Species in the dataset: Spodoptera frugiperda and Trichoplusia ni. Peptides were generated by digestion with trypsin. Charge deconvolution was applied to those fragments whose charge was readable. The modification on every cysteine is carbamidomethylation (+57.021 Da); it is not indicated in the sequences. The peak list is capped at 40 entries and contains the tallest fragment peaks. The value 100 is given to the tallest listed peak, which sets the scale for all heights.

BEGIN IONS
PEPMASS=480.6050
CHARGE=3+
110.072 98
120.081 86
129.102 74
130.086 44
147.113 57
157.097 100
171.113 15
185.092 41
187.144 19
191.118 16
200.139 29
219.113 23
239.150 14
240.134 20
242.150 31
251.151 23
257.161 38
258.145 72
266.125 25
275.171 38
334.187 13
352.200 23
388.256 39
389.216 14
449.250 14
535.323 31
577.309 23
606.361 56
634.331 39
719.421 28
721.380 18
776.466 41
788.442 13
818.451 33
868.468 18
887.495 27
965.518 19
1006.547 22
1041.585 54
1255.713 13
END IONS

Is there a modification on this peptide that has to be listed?
No reportable modification.

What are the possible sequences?
SPTLHQGIAFLQK
Certainty: 99%

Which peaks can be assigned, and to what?
imm H (110.07); imm F (120.08); y1-18 (129.10); y1-17 (130.09); y1 (147.11); a2 (157.10); int GI (171.11); b2 (185.09); int AF-28 (191.12); int AF (219.11); int LQ (242.15); int LH (251.15); y2-18 (257.16); a3 (258.15); int HQ (266.13); y2 (275.17); int TLH-18 (334.19); int TLH (352.20); y3 (388.26); int FLQ (389.22); int PTLH (449.25); y4 (535.32); int PTLHQ (577.31); y5 (606.36); int PTLHQG (634.33); y7 (776.47); y8-17 (887.50); y9 (1041.59); y11 (1255.71)

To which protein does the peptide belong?
Coronin (SFRICE_010396, A0A2H1UZY6, Spodoptera frugiperda), residues 1255 to 1267 (shared; other genes: 2).

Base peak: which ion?
Peak at m/z 157.097, assigned a2: the first 2 residues (SP), charge 1+, minus CO.

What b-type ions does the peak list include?
b2.

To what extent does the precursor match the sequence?
Using the theoretical m/z of 480.6050, one obtains an error of -0.1 ppm.